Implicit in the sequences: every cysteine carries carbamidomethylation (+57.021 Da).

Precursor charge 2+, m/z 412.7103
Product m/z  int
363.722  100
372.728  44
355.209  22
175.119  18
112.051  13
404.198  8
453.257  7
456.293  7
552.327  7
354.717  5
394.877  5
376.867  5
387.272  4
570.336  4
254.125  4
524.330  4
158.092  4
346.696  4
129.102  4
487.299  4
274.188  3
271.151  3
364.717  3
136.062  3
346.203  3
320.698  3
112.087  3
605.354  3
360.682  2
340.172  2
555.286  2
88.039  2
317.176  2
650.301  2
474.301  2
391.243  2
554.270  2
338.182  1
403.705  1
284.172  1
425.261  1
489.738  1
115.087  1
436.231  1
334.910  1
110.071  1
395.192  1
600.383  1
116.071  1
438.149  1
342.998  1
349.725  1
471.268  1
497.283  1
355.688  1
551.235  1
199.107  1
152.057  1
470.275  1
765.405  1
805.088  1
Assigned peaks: none made
Candidate sequences: none found

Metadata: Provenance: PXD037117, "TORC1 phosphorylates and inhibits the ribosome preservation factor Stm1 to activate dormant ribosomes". Species listed for the study: Saccharomyces cerevisiae and Homo sapiens. Instrument: Orbitrap Fusion Lumos.